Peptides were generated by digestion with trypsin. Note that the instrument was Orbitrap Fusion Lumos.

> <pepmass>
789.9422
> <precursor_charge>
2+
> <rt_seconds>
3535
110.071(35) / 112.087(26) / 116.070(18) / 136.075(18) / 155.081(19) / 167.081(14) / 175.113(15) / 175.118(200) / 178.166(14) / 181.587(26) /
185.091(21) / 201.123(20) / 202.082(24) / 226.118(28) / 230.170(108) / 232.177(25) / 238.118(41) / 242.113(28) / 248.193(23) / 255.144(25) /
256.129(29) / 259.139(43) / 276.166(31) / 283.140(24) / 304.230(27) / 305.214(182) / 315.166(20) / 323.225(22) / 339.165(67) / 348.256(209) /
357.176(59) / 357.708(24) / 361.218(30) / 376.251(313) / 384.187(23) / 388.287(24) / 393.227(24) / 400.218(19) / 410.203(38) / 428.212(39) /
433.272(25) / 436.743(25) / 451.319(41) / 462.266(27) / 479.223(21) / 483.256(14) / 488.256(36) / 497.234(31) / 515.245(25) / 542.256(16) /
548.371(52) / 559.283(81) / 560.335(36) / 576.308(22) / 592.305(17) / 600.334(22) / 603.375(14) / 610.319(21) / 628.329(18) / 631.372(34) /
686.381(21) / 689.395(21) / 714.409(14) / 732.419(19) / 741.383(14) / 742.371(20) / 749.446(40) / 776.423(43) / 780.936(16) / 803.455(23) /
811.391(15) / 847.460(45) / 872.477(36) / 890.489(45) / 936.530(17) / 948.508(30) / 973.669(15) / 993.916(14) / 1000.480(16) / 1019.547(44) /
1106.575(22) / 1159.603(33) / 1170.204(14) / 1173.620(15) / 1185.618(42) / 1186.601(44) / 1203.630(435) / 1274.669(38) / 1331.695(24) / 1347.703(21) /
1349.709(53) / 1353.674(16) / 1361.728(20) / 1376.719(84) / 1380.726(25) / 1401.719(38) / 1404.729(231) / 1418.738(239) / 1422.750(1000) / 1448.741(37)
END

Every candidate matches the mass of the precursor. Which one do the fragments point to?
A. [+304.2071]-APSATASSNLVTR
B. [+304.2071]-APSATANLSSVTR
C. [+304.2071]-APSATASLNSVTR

C; [+304.2071]-APSATASLNSVTR. b and y ion matches: 15 for A, 14 for B and 17 for C.

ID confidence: 99%
Peak identities:
  112.087 imm R-NH3
  175.118 y1
  238.118 int(PSA-H2O)
  256.129 int(PSA)
  259.139 y2-NH3
  276.166 y2
  305.214 whole tag
  315.166 int(SLN)
  348.256 a1
  357.176 int(PSAT)
  376.251 b1
  428.212 int(PSATA)
  462.266 y4
  515.245 int(PSATAS)
  559.283 y5-NH3
  560.335 b3
  576.308 y5
  603.375 a4
  631.372 b4
  689.395 y6
  714.409 b5-H2O
  732.419 b5
  776.423 y7
  780.936 precursor-H2O++
  803.455 b6
  847.460 y8
  872.477 b7-H2O
  890.489 b7
  948.508 y9
  1019.547 y10
  1106.575 y11
  1185.618 y12-H2O
  1186.601 y12-NH3
  1203.630 y12